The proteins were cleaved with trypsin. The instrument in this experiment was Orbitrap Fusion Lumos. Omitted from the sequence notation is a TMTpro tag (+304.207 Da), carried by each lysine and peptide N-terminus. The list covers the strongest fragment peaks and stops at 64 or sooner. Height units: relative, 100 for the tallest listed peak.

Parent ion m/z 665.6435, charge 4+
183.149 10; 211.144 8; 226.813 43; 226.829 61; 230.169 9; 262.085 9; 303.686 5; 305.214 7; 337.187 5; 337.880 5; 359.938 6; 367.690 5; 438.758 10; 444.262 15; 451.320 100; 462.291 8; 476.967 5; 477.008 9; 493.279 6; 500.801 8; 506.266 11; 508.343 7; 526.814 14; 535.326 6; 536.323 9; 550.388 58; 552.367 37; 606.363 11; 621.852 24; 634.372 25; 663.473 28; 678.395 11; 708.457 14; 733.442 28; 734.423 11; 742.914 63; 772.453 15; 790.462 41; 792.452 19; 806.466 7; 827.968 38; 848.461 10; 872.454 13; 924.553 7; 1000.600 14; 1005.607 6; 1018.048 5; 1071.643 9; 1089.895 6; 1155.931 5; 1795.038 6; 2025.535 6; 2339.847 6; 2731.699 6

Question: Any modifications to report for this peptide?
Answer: Yes. On the peptide: oxidation to kynurenine on W5.

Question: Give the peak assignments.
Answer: y1 = 451.32, y2 = 552.37, y4 = 708.46, b3^2 = 462.29, b4^2 = 526.81, b5^2 = 621.85, b6^2 = 678.40, b7^2 = 742.91, b8^2 = 792.45, b9^2 = 827.97, cleaved tag = 305.21

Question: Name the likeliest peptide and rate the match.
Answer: GKEEW[Trp->Kynurenin]IEVAPLSGVTK (90%)

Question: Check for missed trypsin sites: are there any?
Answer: Count: 1. Location: after K2.

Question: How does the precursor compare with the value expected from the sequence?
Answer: The theoretical m/z is 665.6426, which gives an error of +1.3 ppm.

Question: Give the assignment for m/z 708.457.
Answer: The m/z 708.457 peak is y4, meaning the last 4 residues (GVTK), charge 1+.